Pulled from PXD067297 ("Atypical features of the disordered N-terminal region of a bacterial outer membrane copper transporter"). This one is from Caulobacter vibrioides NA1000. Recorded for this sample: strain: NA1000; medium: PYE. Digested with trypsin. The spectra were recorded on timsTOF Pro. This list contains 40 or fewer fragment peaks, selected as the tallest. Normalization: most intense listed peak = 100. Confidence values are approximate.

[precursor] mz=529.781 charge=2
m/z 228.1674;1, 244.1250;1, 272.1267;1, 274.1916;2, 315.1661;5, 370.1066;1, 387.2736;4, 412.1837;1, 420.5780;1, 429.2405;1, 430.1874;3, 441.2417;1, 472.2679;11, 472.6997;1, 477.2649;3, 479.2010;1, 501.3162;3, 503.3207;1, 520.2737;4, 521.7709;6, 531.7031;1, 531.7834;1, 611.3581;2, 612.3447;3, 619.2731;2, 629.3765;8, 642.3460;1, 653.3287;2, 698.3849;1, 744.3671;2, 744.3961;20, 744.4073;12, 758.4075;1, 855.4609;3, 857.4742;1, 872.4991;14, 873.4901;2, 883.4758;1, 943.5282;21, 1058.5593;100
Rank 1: DAKDQNIVR [0.99]
Mods: none; Theoretical neutral mass: 1057.5516 Da; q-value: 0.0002; From protein: LPS export ABC transporter periplasmic protein LptC (CCNA_01226, A0A0H3C7M2); Taxon: Caulobacter vibrioides; Residues the ladder does not order: V8-R9
Explained peaks: y2 274.19, b3 315.17, y3 387.27, b4-H2O 412.18, b4 430.19, y8++ 472.27, y4 501.32, y5-NH3 612.34, y5 629.38, y6 744.40, y7-NH3 855.46, y7 872.50, y8 943.53, prec 1058.56